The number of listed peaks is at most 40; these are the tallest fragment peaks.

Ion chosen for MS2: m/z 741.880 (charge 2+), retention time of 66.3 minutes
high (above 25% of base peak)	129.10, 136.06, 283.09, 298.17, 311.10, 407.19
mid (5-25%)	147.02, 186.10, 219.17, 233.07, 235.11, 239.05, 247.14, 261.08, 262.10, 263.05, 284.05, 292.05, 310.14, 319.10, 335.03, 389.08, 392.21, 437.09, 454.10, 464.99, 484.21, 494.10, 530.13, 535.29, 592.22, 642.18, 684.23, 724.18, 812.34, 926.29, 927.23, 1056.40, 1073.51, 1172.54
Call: FYVFNGYGKPYK [99%]
Mods: none
Molecular formula: C75H99N15O17
Calculated monoisotopic mass: 1481.7343 Da
Matched intensity: 62%
Backbone bonds with an ion: 9 of 11
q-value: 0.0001
Protein: Ribonucleoside-diphosphate reductase (ORF203, F1D1M7)
Measured neutral mass: 1481.745 Da
Fragment annotation:
283.09	a2
136.06	Y immonium
311.10	b2
407.19	y3
129.10	y1-H2O
310.14	y2
926.29	y8
812.34	y7
1073.51	y9
147.02	y1
292.05	y2-H2O
927.23	y8 13C
535.29	y4
1056.40	y9-NH3
392.21	b3-H2O
592.22	y5
389.08	y3-H2O
1172.54	y10

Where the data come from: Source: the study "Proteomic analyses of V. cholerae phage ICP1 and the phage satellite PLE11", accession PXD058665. The study covers Vibrio cholerae O1 biovar El Tor str. N16961 and Vibrio phage ICP1_2006_E. Experimental condition: strain: ICP1_2006_Dha_E deltaCRISPR deltacas2-3; material: purified ICP1 virions; genotype: PLE-negative host; treatment: infection with ICP1_2006_Dha_E deltaCRISPR deltacas2-3 at MOI 2.5. Digestion protease: trypsin. The mass spectrometer used was Orbitrap Fusion Lumos, with HCD as the fragmentation method. Fragment tolerance: 0.5 m/z.